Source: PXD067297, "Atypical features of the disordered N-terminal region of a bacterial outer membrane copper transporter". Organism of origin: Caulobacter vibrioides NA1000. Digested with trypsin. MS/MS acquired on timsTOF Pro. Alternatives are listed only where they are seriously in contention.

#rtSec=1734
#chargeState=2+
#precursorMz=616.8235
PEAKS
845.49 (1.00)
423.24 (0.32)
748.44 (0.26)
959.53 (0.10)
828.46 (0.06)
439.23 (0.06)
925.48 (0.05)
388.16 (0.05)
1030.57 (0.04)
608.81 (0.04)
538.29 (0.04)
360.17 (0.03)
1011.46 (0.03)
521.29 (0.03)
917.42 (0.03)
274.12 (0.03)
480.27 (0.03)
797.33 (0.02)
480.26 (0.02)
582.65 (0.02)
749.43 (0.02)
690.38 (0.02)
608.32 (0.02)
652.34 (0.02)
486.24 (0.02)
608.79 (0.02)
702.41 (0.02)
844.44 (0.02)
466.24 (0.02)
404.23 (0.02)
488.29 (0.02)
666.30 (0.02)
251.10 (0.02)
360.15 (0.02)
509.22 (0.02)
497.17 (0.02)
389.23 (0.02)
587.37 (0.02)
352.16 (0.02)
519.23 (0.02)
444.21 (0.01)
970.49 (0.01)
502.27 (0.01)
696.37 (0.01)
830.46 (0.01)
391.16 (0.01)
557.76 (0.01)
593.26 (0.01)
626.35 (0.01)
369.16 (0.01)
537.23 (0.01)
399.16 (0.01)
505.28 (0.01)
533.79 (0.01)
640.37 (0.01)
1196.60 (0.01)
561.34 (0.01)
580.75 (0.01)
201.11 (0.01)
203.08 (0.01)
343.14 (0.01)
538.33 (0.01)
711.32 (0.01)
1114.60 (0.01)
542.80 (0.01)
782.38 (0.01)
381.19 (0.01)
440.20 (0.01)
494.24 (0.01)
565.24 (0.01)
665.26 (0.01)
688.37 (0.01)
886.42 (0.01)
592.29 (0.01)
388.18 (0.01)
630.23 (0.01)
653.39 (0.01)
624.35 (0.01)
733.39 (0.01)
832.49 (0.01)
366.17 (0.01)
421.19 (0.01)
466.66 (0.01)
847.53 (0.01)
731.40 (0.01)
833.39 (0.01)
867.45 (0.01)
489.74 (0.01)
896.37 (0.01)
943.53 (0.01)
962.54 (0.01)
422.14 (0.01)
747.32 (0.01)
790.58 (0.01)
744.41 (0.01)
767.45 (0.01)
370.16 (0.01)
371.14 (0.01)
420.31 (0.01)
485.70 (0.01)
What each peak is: 439.23 (y3 +TYR); 538.29 (y4 +V); 748.44 (y6 +PL); 845.49 (y7 +P); 423.24 (y7^2); 959.53 (y8 +N); 480.27 (y8^2); 1030.57 (y9 +A); 203.08 (b2 +MA); 274.12 (b3 +A); 388.16 (b4 +N); 731.40 (y6-17); 828.46 (y7-17); 542.80 (y10-17^2); 370.16 (b4-18); 371.14 (b4-17); 565.24 (b6-17); 360.17 (a4); 608.32 (p-17^2)
Best hit: MAANPPLVTYR
Confidence in the match: 99%
Could also be: none found
Mods: none
Formula: C55H89N15O15S
Precursor error: -4.8 ppm
Bond coverage: 6 of 10
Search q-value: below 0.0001
Precursor neutral mass: 1231.632 Da
Residues whose order the peaks leave open: M1-A2, P6-L7, T9-R11